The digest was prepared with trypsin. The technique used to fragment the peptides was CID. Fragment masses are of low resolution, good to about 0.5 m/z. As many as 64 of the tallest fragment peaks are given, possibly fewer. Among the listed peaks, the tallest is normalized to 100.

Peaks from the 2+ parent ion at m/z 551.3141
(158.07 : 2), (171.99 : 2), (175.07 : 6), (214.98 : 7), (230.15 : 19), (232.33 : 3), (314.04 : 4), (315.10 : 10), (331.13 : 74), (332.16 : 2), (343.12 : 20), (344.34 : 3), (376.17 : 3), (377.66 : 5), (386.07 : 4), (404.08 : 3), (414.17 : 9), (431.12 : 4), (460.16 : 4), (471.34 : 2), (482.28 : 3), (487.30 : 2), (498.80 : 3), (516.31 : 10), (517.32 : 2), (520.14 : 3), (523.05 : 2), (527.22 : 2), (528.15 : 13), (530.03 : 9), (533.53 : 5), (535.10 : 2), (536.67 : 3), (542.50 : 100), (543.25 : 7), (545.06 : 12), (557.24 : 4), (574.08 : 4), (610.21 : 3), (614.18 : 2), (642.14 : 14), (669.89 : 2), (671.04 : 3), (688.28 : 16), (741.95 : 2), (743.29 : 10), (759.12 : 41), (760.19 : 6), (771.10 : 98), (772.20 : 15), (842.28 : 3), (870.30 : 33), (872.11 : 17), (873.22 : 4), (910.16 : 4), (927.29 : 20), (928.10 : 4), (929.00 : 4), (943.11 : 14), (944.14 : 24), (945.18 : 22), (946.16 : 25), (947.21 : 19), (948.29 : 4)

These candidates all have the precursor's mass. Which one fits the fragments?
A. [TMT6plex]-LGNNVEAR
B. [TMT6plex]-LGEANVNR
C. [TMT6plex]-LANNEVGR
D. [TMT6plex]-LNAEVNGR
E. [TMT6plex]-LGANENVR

C - [TMT6plex]-LANNEVGR.

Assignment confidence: 99%
Annotation:
175.07: y1
214.98: y2-NH3
314.04: y3-NH3
315.10: a1
331.13: y3
343.12: b1
386.07: a2
414.17: b2
460.16: y4
528.15: b3
542.50: precursor-H2O^2
574.08: y5
642.14: b4
671.04: y6-NH3
688.28: y6
743.29: a5
759.12: y7
760.19: y7+i
771.10: b5
772.20: b5+i
870.30: b6
927.29: b7
928.10: b7+i